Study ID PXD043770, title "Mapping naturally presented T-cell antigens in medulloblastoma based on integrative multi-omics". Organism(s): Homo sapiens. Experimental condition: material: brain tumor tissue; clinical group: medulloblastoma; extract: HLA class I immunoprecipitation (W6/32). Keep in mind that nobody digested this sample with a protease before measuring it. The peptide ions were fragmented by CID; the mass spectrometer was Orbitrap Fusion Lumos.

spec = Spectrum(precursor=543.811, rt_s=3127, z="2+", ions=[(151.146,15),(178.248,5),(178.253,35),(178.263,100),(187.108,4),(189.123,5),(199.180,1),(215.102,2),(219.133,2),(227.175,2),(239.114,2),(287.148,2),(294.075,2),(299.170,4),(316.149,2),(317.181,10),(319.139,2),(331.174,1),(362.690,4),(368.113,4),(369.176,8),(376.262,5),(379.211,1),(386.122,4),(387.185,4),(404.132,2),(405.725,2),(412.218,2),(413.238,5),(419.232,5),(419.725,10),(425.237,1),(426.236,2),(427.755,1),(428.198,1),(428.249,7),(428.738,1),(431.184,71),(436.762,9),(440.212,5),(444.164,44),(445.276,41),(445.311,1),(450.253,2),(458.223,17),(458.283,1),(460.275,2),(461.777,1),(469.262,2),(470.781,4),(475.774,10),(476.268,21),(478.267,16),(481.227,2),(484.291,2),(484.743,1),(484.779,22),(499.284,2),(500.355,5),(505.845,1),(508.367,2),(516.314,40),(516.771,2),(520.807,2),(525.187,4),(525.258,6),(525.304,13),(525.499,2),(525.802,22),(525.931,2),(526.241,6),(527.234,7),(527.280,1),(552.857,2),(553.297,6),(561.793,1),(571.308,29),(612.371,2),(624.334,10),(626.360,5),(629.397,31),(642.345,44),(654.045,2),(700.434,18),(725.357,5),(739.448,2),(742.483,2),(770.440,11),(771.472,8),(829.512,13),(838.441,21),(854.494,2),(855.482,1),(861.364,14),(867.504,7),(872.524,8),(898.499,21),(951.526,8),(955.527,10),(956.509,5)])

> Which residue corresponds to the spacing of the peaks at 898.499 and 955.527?
The gap equals 57.028 and corresponds to glycine (G), which has a residue mass of 57.021.

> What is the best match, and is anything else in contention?
DVTAALAKQGL (confidence 0.99)

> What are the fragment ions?
a2	187.108
y2	189.123
b2	215.102
y3-H2O	299.170
b3	316.149
y3	317.181
b4-H2O	369.176
b4	387.185
y9-H2O++	427.755
y4-NH3	428.249
y9++	436.762
b5-H2O	440.212
y4	445.276
b5	458.223
b10-H2O++	469.262
b10++	478.267
y5-NH3	499.284
y5	516.314
b6-H2O	553.297
b6	571.308
y6-NH3	612.371
b7-H2O	624.334
y6	629.397
b7	642.345
y7	700.434
b8	770.440
y8	771.472
y9	872.524
b9	898.499
b10	955.527

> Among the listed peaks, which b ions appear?
b2, b3, b4, b5, b6, b7, b8, b9 and b10.

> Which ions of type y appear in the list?
y2, y3, y4, y5, y6, y7, y8 and y9.

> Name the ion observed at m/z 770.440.
m/z 770.440 corresponds to b8, i.e. the first 8 residues (DVTAALAK), charge 1+.

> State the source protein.
Microtubule-associated protein 2 (MAP2, P11137), residues 1817 to 1827.